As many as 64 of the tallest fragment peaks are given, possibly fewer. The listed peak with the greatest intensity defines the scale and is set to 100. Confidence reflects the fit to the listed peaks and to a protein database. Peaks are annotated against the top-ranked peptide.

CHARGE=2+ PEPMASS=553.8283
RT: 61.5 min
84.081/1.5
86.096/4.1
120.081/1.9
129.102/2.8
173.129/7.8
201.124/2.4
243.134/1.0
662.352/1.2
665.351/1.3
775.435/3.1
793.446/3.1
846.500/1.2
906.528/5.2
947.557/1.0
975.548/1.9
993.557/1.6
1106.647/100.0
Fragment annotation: 1106.647 is precursor; 173.129 is a2; 906.528 is y7; 86.096 is immonium L/I; 793.446 is y6; 775.435 is y6-18; 201.124 is b2; 120.081 is immonium F; 975.548 is b8; 84.081 is immonium K-17; 665.351 is y5; 846.500 is b7; 947.557 is a8; 243.134 is y2-18
Proposed sequence: SLLKKEFEL [almost certain]
Modifications: none; Elemental formula: C52H87N11O15; Mass error: +3.4 ppm; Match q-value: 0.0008; Organism: Homo sapiens; Observed mass: 1105.642 Da; Stretches of unproven order: S1-L2, K5-F7

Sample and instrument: Sample organism: Homo sapiens. Sample conditions: run type: fraction series; strain: SK-N-MC expressing HLA-A*02:01; material: cells; health: Ewing sarcoma; treatment: untreated; extract: HLA class I peptides (bb7.2 immunoprecipitation); fraction: 6. The experiment did not involve protease digestion of the sample. MS instrument: Orbitrap Fusion.